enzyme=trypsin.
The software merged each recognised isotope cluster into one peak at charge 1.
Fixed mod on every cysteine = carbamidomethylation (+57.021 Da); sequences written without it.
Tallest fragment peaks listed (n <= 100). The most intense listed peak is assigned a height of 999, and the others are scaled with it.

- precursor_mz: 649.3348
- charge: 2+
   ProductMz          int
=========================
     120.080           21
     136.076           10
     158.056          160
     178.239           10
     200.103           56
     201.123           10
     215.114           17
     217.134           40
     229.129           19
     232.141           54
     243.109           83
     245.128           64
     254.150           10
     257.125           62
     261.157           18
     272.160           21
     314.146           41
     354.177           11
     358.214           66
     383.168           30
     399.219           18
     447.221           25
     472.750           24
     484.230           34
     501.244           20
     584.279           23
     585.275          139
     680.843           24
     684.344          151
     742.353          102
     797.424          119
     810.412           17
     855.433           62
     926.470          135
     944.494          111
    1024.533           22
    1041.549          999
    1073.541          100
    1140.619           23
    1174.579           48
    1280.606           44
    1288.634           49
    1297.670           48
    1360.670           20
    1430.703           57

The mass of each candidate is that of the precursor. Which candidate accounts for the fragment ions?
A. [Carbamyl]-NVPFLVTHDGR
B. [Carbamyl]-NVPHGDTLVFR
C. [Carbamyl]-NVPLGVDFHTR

Chosen: A ([Carbamyl]-NVPFLVTHDGR). Ion types: b and y; matched: 14 for A, 7 for B and 7 for C.

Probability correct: 90%
Peak identities: 120.080: immonium F; 158.056: b1; 201.123: int(VT); 215.114: y2-17; 217.134: int(PF-28); 229.129: a2; 232.141: y2; 245.128: int(PF); 257.125: b2; 354.177: b3; 358.214: int(PFL); 399.219: y7^2; 472.750: y8^2; 484.230: y4; 501.244: b4; 585.275: y5; 684.344: y6; 797.424: y7; 944.494: y8; 1041.549: y9; 1140.619: y10; 1297.670: p